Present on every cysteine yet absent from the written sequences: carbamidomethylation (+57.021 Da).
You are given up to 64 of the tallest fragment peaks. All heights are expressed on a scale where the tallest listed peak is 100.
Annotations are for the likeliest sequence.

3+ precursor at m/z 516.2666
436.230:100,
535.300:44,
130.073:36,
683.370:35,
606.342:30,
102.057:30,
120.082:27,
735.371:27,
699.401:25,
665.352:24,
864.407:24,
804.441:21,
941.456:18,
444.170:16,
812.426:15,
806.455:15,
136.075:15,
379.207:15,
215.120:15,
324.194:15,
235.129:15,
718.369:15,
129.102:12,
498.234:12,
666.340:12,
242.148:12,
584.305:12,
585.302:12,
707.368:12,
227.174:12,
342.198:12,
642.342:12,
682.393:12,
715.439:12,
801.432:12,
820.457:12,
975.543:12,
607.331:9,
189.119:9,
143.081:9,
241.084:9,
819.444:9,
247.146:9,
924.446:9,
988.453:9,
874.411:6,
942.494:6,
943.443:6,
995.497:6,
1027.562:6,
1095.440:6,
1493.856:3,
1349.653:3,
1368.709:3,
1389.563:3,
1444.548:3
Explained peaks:
- 379.207: y3
- 436.230: y4
- 535.300: y5
- 606.342: y6
- 735.371: y7
- 864.407: y8
- 242.148: b2
- 584.305: b5
- 683.370: b6
- 812.426: b7
- 941.456: b8
- 324.194: b3-NH3
- 665.352: b6-H2O
- 666.340: b6-NH3
- 924.446: b8-NH3
- 120.082: imm F
Suggested sequence: QLVENVEEAVGFGR - very strong, 99%
Formula: C67H107N19O23
Theoretical neutral mass: 1545.7787 Da
Mass error: -0.5 ppm
Explained intensity: 48%
Backbone bonds with an ion: 8 of 13
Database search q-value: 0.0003

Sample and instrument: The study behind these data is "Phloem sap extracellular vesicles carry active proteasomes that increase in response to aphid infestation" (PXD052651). Sample organism: Cucumis melo var. momordica. Phloem sap EVs purified, processed by automated SP3 on carboxylate magnetic beads, trypsin digested; nanoLC C18 60 min gradient on TripleTOF 6600plus, data-dependent acquisition. Sample conditions: material: phloem sap extracellular vesicles. Proteins were digested with trypsin. Acquired on TripleTOF 5600.